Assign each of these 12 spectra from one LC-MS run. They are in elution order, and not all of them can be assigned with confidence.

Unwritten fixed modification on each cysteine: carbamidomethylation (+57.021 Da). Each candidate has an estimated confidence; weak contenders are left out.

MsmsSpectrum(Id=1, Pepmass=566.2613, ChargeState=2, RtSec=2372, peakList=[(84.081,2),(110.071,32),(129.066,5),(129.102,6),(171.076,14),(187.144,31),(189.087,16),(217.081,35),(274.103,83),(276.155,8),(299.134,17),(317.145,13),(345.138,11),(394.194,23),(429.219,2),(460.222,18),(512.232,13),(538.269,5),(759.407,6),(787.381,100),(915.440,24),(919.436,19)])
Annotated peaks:
imm. K-NH3: 84.08
internal GA: 129.07
y1-H2O: 129.10
a2: 189.09
b2: 217.08
b3: 274.10
y2: 276.16
a4: 317.15
b4: 345.14
y7^2: 394.19
internal PAEVD: 512.23
y7: 787.38
y9: 915.44
Leading candidate: TDGAPAEVDEK - 90%
Backbone bonds with an ion: 4 of 10; Protein's organism: Pseudomonas putida

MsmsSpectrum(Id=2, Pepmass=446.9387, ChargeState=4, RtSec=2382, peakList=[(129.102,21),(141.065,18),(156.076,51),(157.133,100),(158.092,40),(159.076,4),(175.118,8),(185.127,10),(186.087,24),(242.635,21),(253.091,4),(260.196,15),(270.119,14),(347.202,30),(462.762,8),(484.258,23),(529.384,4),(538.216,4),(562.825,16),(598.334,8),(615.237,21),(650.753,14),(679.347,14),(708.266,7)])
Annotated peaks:
y1: 156.08
a2: 157.13
internal NA-CO: 158.09
b2: 185.13
internal NA: 186.09
y2-NH3: 253.09
y2: 270.12
y4: 538.22
y11^2: 615.24
y12^2: 650.75
y13^2: 708.27
Leading candidate: ALNADAGGGHDHMHMNH - 90%
Backbone bonds with an ion: 7 of 16; Protein's organism: Pseudomonas putida

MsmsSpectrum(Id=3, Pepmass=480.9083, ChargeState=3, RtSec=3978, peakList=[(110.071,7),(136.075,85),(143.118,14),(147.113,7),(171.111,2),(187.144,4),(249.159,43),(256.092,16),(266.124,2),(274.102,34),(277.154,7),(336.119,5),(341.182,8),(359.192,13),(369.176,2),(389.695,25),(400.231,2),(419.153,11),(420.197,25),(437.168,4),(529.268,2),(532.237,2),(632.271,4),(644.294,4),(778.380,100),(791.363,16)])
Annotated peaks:
imm. H: 110.07
imm. Y: 136.08
y1: 147.11
a2: 249.16
internal GDT-H2O: 256.09
internal HQ: 266.12
internal GDT: 274.10
b2: 277.15
internal YGD: 336.12
y3-H2O: 341.18
y3: 359.19
y7^2: 389.70
internal PGHQ: 420.20
internal YGDT: 437.17
b5-H2O: 532.24
y7: 778.38
Leading candidate: IYGDTIPGHQPDK - 90%
Backbone bonds with an ion: 4 of 12; Protein's organism: Pseudomonas putida

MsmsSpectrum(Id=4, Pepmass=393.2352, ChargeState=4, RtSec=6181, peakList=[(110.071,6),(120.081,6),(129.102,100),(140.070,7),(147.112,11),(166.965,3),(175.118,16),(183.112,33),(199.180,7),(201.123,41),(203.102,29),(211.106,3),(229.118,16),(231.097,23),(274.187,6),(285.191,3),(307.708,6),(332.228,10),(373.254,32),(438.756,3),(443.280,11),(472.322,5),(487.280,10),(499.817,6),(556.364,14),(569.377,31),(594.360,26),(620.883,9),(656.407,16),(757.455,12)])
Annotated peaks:
y1-H2O: 129.10
y1: 147.11
a2: 203.10
b2: 231.10
y3: 332.23
y8^2: 443.28
y9^2: 499.82
y10^2: 556.36
y11^2: 620.88
y6: 656.41
y7: 757.46
Leading candidate: TEVELLKTPNLGKK - 99%
Backbone bonds with an ion: 9 of 13; Protein's organism: Pseudomonas putida

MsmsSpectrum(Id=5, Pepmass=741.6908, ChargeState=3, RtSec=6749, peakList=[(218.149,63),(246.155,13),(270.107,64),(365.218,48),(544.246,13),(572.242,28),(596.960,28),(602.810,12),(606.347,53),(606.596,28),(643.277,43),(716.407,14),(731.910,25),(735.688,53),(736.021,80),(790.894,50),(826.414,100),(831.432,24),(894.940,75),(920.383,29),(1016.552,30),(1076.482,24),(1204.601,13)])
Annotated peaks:
y2: 218.15
b3-H2O: 270.11
y3: 365.22
a5: 544.25
b5: 572.24
y11^2: 602.81
b6: 643.28
y6: 716.41
precursor-H2O^3: 735.69
precursor-NH3^3: 736.02
y15^2: 790.89
y16^2: 826.41
y7: 831.43
y17^2: 894.94
b9: 920.38
y9: 1016.55
b11: 1076.48
y11: 1204.60
Leading candidate: GTEFHAGYGVGMGKDHTLFAK - 99%
Backbone bonds with an ion: 11 of 20; Protein's organism: Pseudomonas putida

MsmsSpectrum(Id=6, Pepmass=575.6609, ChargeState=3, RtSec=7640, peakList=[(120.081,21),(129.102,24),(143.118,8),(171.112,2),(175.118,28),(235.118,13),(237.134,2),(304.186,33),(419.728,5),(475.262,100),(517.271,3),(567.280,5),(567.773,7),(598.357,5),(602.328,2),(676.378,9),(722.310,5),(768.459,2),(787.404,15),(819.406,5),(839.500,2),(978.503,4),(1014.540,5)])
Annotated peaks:
y1-H2O: 129.10
b6: 598.36
b8: 768.46
y7: 787.40
b9: 839.50
y10: 1014.54
Leading candidate: KADAVLLGAVGGPKWDK - 90%
Backbone bonds with an ion: 5 of 16; Protein's organism: Pseudomonas putida

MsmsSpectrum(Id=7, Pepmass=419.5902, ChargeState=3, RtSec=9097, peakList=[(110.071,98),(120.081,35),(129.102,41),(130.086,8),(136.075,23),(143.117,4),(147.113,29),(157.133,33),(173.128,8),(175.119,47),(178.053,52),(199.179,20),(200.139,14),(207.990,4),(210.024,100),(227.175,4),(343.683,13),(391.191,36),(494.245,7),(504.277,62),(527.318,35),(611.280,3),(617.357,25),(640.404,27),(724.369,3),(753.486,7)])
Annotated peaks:
y1: 175.12
y3: 391.19
y4: 504.28
b5: 527.32
y5: 617.36
b6: 640.40
b7: 753.49
Leading candidate: KGIEVLLLTDR - 99%
Backbone bonds with an ion: 5 of 10; Protein's organism: Pseudomonas putida

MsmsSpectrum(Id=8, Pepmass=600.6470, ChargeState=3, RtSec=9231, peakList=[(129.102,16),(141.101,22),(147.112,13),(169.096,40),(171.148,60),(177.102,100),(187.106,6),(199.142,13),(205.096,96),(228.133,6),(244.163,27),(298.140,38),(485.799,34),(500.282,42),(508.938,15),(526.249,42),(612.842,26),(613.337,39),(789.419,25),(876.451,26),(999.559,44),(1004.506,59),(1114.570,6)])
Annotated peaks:
y1-H2O: 129.10
internal AP-CO: 141.10
y1: 147.11
internal AP: 169.10
a2: 177.10
b2: 205.10
internal PAE: 298.14
y9^2: 500.28
y14^3: 508.94
internal PAEID: 526.25
y7: 789.42
y9: 999.56
y10: 1114.57
Leading candidate: GFAPAEIDPIGYHAITK - 65%; else GFAPAELDPIGYHAITK - 20%

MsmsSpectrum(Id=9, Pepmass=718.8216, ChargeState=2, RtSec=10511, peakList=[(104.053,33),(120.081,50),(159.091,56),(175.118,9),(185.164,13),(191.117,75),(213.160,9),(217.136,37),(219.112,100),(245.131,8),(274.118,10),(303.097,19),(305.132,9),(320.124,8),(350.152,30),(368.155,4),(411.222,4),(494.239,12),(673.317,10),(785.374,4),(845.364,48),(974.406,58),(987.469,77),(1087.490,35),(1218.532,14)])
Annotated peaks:
imm. M: 104.05
imm. F: 120.08
a2: 191.12
internal ML-CO: 217.14
b2: 219.11
internal ML: 245.13
internal GDF: 320.12
b3: 350.15
y3: 411.22
y5: 673.32
y7: 845.36
y8: 974.41
y9: 1087.49
y10: 1218.53
Leading candidate: AFMLEGDFDTYK - 99%
Backbone bonds with an ion: 6 of 11; Protein's organism: Pseudomonas putida

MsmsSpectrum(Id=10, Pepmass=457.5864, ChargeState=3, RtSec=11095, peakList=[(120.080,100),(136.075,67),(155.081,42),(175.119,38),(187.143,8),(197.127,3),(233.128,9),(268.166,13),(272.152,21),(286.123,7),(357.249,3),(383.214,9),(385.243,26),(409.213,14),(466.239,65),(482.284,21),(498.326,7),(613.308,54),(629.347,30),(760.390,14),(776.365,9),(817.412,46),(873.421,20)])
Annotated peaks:
imm. F: 120.08
imm. Y: 136.08
y1: 175.12
a2: 187.14
b2-H2O: 197.13
b3-H2O: 268.17
a4: 357.25
b4: 385.24
y3: 409.21
y4: 466.24
b5: 498.33
y5: 613.31
y6: 776.37
y7: 873.42
Leading candidate: ITAVIPYFGYAR - 99%
Backbone bonds with an ion: 7 of 11; Protein's organism: Pseudomonas putida

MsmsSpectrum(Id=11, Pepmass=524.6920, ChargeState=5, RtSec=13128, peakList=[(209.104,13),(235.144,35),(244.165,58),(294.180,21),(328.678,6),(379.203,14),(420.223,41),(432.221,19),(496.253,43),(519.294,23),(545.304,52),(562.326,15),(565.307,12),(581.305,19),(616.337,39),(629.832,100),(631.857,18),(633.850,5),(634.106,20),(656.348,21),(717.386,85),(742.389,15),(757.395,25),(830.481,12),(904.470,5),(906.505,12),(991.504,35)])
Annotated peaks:
internal AH: 209.10
y2: 244.17
y5^2: 328.68
y6^2: 379.20
y11^3: 420.22
y8^2: 496.25
y4: 519.29
b6: 565.31
y10^2: 581.31
y11^2: 629.83
b12^2: 631.86
y5: 656.35
y6: 757.40
y7: 904.47
b9: 906.51
y8: 991.50
Leading candidate: SGLAHVIEVLKDVPGISFTHFQPK - 90%
Backbone bonds with an ion: 11 of 23; Protein's organism: Pseudomonas putida
Likely interfering peptide: YVWPPVITALQER (3+, m/z 524.62): y3 432.22, y4 545.30, y5 616.34, y6 717.39, b6 742.39

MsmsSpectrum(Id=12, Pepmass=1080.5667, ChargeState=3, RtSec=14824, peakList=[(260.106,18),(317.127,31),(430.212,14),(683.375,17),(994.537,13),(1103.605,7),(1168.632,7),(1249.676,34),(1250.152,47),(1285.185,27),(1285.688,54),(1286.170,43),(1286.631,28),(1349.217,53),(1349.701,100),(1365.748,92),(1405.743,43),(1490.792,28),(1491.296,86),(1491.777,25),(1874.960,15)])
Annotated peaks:
b2: 260.11
b3: 317.13
b4: 430.21
y12^2: 683.38
y20^2: 1103.61
y22^2: 1249.68
y23^2: 1285.19
y23^2+i: 1285.69
y24^2: 1349.22
y12: 1365.75
y25^2: 1405.74
y27^2: 1490.79
y27^2+i: 1491.30
b17: 1874.96
Leading candidate: MQGLLQAYEAFRQPAGLPATYQVVYGVLR - 90%
Backbone bonds with an ion: 8 of 28; Protein's organism: Pseudomonas putida

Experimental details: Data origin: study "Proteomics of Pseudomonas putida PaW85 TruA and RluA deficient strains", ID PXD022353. The sample material stems from Pseudomonas putida KT2440. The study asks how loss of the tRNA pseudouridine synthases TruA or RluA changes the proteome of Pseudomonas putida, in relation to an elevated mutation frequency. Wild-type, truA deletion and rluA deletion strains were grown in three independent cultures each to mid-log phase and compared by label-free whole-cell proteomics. Cells grown in M9 glucose + casamino acids to mid-log (OD580 ~1.0); whole-cell proteome trypsin digested; label-free LC-MS/MS on Agilent 1200 nanoLC with LTQ Orbitrap XL; MaxQuant/Perseus quantification. The sample: strain: PaW85 (KT2440 isogenic); material: whole cells; genotype: rluA deletion; medium: M9 glucose + casamino acids; time: mid-log phase. Proteins were digested with trypsin. Recorded on LTQ Orbitrap XL.